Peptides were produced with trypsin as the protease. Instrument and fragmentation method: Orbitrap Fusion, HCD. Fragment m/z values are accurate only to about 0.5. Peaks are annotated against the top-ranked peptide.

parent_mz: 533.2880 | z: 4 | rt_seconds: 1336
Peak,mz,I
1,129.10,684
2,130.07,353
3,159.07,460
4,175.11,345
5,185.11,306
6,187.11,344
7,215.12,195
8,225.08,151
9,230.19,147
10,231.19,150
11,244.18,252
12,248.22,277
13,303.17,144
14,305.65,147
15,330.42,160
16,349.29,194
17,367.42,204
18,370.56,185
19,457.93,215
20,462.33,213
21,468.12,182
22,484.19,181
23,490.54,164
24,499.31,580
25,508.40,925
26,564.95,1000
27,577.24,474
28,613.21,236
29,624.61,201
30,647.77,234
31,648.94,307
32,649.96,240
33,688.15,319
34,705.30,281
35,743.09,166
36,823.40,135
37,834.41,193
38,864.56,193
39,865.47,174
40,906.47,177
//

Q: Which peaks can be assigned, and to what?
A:
y1-H2O: 129.10
y3++: 175.11
y2-H2O: 230.19
y2-NH3: 231.19
y2: 248.22
y3: 349.29
b8++: 457.93
y4: 462.33
b9++: 508.40
b10++: 564.95
y5: 577.24
b11++: 613.21
b12++: 648.94
y6: 705.30
y7: 834.41

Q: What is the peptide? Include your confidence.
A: HGLHALRETLPAEQDLTTK
Posterior probability: 0.99
Alternative assignments: n/a

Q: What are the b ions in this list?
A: b8, b9, b10, b11 and b12.

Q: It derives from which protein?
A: Proteasome subunit alpha type (XELAEV_18024624mg, A0A974HLF3), residues 224 to 242; the same sequence is also encoded elsewhere (other genes: 2).